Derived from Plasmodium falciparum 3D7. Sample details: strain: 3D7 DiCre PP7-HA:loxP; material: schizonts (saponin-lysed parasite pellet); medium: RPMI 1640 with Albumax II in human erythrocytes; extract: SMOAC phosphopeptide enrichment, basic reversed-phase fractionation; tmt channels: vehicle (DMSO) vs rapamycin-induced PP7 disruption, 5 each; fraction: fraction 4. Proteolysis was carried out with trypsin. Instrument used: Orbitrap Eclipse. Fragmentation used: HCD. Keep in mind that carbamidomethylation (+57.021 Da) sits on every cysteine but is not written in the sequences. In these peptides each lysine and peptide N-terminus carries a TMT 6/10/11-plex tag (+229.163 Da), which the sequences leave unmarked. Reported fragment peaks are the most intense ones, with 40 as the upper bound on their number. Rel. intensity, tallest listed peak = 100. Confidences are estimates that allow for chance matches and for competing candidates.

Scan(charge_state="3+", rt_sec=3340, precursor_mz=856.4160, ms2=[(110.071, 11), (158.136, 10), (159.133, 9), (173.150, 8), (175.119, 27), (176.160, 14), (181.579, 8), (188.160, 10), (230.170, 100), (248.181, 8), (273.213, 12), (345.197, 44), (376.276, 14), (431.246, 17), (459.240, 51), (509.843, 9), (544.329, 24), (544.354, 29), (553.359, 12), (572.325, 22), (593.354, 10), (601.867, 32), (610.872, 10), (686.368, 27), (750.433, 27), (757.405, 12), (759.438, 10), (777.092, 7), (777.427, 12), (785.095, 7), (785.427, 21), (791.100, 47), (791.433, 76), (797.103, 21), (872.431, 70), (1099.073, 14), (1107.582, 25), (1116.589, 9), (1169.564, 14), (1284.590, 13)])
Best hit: DNINADLS[Phospho]DDS[Phospho]KKER
Est. probability: 0.99
Modifications: phosphorylation on S8 and phosphorylation on S11
Error: -0.9 ppm
Matched intensity: 54%
Backbone bonds with an ion: 8 of 14
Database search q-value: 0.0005
From protein: Uncharacterized protein (PF3D7_1327300, A0A5K1K8E0)
Order not shown by the fragments: L7-S11, K12-E14
Fragment ions:
* 175.119 = y1
* 230.170 = cleaved tag
* 345.197 = b1
* 431.246 = a2
* 459.240 = b2
* 509.843 = y4++
* 544.329 = a3
* 544.354 = y5-H3PO4++
* 572.325 = b3
* 601.867 = y6-H3PO4++
* 686.368 = b4
* 757.405 = b5
* 872.431 = b6
* 1169.564 = b9-H3PO4
* 1284.590 = b10-H3PO4